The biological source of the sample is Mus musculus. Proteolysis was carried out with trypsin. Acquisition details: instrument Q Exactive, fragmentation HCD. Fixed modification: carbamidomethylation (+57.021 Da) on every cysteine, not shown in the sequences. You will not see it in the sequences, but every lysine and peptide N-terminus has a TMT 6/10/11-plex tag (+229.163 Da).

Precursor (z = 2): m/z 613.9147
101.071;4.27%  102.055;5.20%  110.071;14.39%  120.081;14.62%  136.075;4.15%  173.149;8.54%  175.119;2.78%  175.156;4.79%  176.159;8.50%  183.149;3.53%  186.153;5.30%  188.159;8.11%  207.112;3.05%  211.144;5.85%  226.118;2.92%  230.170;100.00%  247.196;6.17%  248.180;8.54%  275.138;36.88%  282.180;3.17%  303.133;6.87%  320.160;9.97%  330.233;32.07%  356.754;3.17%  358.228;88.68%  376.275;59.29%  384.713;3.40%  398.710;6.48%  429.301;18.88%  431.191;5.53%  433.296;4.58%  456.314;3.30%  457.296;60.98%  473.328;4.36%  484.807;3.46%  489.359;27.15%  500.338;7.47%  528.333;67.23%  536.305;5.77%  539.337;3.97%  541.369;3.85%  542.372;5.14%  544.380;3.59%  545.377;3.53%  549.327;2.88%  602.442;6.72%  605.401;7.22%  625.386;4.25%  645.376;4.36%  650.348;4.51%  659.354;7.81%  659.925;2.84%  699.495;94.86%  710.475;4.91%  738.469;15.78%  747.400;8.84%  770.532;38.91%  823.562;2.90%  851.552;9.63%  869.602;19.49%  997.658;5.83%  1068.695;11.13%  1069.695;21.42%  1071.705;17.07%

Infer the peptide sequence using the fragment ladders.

The neutral mass is 1225.815 Da for the 2+ precursor at m/z 613.9147.

Starting from water plus a proton (19.018), the y series reads from the C-terminus:
y1 376.275: +357.257 = K(+229.16)
y2 489.359: +113.084 = L/I
y3 602.442: +113.083 = L/I
y4 699.495: +97.053 = P
y5 770.532: +71.037 = A
y6 869.602: +99.070 = V
Final y -> MH+: 357.22 = Q with the terminal +229.16

b-ion series, N-terminus onward, starting at 1.007 (a proton):
b1 358.228: +357.221 = Q with the terminal +229.16
b2 457.296: +99.068 = V
b3 528.333: +71.037 = A
b4 625.386: +97.053 = P
b5 738.469: +113.083 = L/I
b6 851.552: +113.083 = L/I
Last b ion to MH+ minus water: 357.26 = K(+229.16)

The match is the peptide QVAPLLK. Its calculated mass is 1225.816 Da. The mass differences alone cannot distinguish L from I.

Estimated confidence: confident
Annotation: 376.275 y1, 489.359 y2, 602.442 y3, 699.495 y4, 770.532 y5, 869.602 y6, 358.228 b1, 457.296 b2, 528.333 b3, 625.386 b4, 738.469 b5, 851.552 b6, 330.233 a1, 429.301 a2, 500.338 a3, 710.475 a5, 823.562 a6, 605.401 p-NH3 2+, 183.149 PL-CO internal, 211.144 PL internal, 282.180 APL internal, 101.071 imm. Q, 230.170 intact tag